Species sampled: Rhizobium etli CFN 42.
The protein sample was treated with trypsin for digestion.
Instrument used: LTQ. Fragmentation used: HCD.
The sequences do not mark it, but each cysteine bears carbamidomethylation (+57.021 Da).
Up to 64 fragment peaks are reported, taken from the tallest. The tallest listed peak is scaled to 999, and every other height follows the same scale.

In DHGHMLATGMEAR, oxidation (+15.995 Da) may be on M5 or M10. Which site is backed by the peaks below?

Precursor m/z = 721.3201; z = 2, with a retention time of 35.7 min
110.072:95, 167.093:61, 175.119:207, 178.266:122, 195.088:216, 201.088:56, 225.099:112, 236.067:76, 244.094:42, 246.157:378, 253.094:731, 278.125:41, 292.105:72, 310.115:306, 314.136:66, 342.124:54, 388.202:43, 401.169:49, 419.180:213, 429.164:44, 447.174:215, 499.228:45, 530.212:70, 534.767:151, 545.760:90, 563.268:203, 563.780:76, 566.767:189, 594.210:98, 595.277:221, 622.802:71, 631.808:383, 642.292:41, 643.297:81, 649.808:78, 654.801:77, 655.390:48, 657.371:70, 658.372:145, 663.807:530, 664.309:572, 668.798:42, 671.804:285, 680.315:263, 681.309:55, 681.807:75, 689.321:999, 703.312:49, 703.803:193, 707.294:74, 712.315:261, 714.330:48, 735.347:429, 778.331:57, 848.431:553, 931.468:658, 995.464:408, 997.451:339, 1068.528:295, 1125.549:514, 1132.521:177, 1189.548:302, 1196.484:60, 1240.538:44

The assignment to M5 agrees with y6 at 664.309, y7 at 735.347 and y8 at 848.431, while the assignment to M10 does not. DHGHM(+15.99)LATGMEAR, with M5 as the site.

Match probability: 99%
Assignments:
110.072 → H immonium
167.093 → int(HG-28)
175.119 → y1
195.088 → int(HG)
201.088 → int(EA)
225.099 → a2
246.157 → y2
253.094 → b2
292.105 → b3-18
310.115 → b3
342.124 → int(GHM(+15.99))
419.180 → a4
429.164 → b4-18
447.174 → b4
530.212 → b5-64
534.767 → y10-64^2
566.767 → y10^2
594.210 → b5
595.277 → y11^2
631.808 → y12-64^2
643.297 → b6-64
654.801 → y12-18^2
663.807 → y12^2
664.309 → y6
689.321 → precursor-64^2
707.294 → b6
712.315 → precursor-18^2
714.330 → b7-64
735.347 → y7
778.331 → b7
848.431 → y8
931.468 → y9-64
995.464 → y9
1068.528 → y10-64
1125.549 → y11-64
1132.521 → y10
1189.548 → y11
1196.484 → b11